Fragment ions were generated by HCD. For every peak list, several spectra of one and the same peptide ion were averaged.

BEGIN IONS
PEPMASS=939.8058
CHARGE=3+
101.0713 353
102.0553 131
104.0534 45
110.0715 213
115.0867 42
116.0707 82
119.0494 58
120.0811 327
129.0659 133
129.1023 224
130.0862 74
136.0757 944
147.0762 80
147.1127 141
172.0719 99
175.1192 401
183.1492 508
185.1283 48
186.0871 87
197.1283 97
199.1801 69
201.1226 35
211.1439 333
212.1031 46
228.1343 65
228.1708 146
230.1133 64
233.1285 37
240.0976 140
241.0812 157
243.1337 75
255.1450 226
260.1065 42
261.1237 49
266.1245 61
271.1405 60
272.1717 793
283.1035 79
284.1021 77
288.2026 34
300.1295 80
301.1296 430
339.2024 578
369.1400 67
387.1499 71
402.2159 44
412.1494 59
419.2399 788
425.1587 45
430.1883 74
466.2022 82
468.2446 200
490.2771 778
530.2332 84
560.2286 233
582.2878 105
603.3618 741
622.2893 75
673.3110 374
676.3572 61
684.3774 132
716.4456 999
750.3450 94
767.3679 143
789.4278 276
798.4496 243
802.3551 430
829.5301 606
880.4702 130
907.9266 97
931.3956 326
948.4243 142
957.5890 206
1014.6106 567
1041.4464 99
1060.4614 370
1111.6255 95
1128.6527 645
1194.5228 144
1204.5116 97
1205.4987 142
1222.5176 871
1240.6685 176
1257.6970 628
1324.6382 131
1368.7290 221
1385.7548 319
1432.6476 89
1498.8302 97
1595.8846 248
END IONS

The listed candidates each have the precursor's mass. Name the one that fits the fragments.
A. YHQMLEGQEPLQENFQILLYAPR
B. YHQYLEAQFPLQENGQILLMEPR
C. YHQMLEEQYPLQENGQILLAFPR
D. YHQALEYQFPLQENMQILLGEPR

Result: C, YHQMLEEQYPLQENGQILLAFPR. Matched fragment ions of the b and y series: 7 for A, 3 for B, 24 for C and 4 for D.

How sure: 99%
Fragment annotation: 175.1192 (y1), 272.1717 (y2), 419.2399 (y3), 490.2771 (y4), 603.3618 (y5), 716.4456 (y6), 829.5301 (y7), 957.5890 (y8), 1014.6106 (y9), 1128.6527 (y10), 1257.6970 (y11), 1385.7548 (y12), 1498.8302 (y13), 1595.8846 (y14), 798.4496 (y14^2+), 301.1296 (b2), 560.2286 (b4), 673.3110 (b5), 802.3551 (b6), 931.3956 (b7), 466.2022 (b7^2+), 530.2332 (b8^2+), 1222.5176 (b9), 1432.6476 (b11), 255.1450 (y2-17), 402.2159 (y3-17), 1111.6255 (y10-17), 1240.6685 (y11-17), 1368.7290 (y12-17), 684.3774 (y12-18^2+), 1041.4464 (b8-18), 1204.5116 (b9-18), 1205.4987 (b9-17), 1194.5228 (a9), 172.0719 (internal NG), 183.1492 (internal PL-28), 185.1283 (internal LA), 186.0871 (internal GQ), 211.1439 (internal PL), 233.1285 (internal YP-28), 243.1337 (internal LE), 260.1065 (internal QM), 261.1237 (internal YP), 266.1245 (internal HQ), 300.1295 (internal NGQ), 339.2024 (internal PLQ), 369.1400 (internal EEQ-18), 387.1499 (internal EEQ), 468.2446 (internal PLQE), 582.2878 (internal PLQEN), 101.0713 (immonium Q), 102.0553 (immonium E), 104.0534 (immonium M), 110.0715 (immonium H), 120.0811 (immonium F), 136.0757 (immonium Y)